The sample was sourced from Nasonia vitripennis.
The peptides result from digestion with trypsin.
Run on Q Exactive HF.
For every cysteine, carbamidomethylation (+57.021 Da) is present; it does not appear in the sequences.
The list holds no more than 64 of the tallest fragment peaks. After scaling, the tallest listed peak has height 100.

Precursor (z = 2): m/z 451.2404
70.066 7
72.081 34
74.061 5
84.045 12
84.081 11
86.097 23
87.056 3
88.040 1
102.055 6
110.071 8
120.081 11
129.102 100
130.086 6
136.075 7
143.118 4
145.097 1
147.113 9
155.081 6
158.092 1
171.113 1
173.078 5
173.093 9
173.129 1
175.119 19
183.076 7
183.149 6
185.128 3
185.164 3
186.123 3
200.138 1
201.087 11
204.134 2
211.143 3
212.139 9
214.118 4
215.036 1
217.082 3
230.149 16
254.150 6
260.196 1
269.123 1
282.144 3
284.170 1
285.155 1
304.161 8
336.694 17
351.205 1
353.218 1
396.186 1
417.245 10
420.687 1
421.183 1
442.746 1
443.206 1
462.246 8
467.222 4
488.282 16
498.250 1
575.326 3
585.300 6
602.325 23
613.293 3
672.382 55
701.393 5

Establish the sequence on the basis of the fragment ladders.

For the precursor at m/z 451.2404 in charge state 2+, the neutral mass is 900.466 Da.

y series, C-terminal residue first, counted from water plus a proton (19.018):
y1 175.119: +156.101 = R
y2 304.161: +129.042 = E
y3 417.245: +113.084 = L/I
y4 488.282: +71.037 = A
y5 602.325: +114.043 = N
y6 701.393: +99.068 = V
Gap between the last y ion and the whole peptide (MH+): 200.08 = a gap consistent with A + E

Result: <200.08>VNALER, incomplete where a mass is shown. Mass does not tell L from I, so L stands for either.

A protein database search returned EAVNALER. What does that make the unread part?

EA accounts for the 200.08 gap (calc. 200.080).
Whole peptide: calculated 900.466 Da, measured 900.466.

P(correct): 99%
Matched peaks: 72.081 [V immonium], 84.045 [E-H2O immonium], 86.097 [L/I immonium], 87.056 [N immonium], 102.055 [a1], 158.092 [y1-NH3], 173.093 [a2], 175.119 [y1], 183.076 [b2-H2O], 201.087 [b2], 282.144 [b3-H2O], 285.155 [internal AVN], 304.161 [y2], 396.186 [b4-H2O], 417.245 [y3], 467.222 [b5-H2O], 488.282 [y4], 585.300 [y5-NH3], 602.325 [y5], 701.393 [y6]